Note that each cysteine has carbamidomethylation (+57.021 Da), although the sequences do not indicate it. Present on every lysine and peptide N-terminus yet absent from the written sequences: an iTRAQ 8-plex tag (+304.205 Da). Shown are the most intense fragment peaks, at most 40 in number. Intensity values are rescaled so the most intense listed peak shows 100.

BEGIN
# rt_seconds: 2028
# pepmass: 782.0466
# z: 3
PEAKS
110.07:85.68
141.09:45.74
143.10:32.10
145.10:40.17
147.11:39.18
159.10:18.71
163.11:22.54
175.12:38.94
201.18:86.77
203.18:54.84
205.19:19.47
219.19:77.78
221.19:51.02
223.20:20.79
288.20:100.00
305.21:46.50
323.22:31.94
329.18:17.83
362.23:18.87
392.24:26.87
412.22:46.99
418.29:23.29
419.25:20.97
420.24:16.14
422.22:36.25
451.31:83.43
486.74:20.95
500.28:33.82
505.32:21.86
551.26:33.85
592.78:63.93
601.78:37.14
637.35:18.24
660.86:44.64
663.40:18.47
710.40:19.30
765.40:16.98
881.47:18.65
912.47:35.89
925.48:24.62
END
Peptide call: NTHADEETMVFQHPDLR
Reliability: very strong, 99%
Calculated mass: 2343.1220 Da
Precursor error: -1.7 ppm
Share of listed intensity explained: 38%
Protein match: Putative caspase-2 isoform X2 (C7M84_013291, A0A3R7NWD2)
Location: 233-249
Neutral mass: 2343.118 Da
Fragment matches: immonium H = 110.07; y1 = 175.12; y2 = 288.20; b3^2+ = 329.18; b1 = 419.25; b5^2+ = 422.22; b6^2+ = 486.74; y4 = 500.28; b7^2+ = 551.26; b8-H2O^2+ = 592.78; b8^2+ = 601.78; y5 = 637.35; b4-H2O = 710.40; y6 = 765.40; y7 = 912.47

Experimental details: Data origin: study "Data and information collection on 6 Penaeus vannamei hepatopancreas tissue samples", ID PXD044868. The sample analysed here came from Penaeus vannamei. The protease used was trypsin. Acquired on Q Exactive HF.